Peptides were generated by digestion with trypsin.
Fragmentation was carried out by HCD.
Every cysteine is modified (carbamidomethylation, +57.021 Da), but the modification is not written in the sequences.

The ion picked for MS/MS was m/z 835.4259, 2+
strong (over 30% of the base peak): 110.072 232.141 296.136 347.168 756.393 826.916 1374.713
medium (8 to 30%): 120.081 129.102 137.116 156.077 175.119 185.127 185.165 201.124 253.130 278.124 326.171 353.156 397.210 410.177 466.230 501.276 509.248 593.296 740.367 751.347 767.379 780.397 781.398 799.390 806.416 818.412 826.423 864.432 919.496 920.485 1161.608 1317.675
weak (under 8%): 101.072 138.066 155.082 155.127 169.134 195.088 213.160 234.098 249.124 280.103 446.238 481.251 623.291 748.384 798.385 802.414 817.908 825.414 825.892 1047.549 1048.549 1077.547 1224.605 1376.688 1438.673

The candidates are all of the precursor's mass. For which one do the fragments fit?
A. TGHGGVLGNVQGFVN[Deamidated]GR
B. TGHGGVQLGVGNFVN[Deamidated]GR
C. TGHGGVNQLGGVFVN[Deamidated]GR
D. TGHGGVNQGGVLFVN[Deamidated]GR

Final answer: C, TGHGGVNQLGGVFVN[Deamidated]GR. Matched b and y ions by option: 15 for A, 15 for B, 21 for C and 19 for D.

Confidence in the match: 0.99
Ion assignments:
| m/z | ion |
|---|---|
| 232.141 | y2 |
| 110.072 | imm(H) |
| 347.168 | y3 |
| 756.393 | y15^2 |
| 826.916 | p-NH3^2 |
| 1374.713 | y14 |
| 296.136 | b3 |
| 806.416 | y8 |
| 1161.608 | y11 |
| 826.423 | p-H2O^2 |
| 919.496 | y9 |
| 509.248 | b6 |
| 593.296 | y5 |
| 120.081 | imm(F) |
| 175.119 | y1 |
| 1317.675 | y13 |
| 353.156 | b4 |
| 864.432 | b9 |
| 751.347 | b8 |
| 278.124 | b3-H2O |
| 410.177 | b5 |
| 195.088 | int GH |
| 623.291 | b7 |
| 481.251 | a6 |
| 101.072 | imm(Q) |
| 1048.549 | y10+i |
| 446.238 | y4 |
| 1047.549 | y10 |
| 1224.605 | b13 |
| 1077.547 | b12 |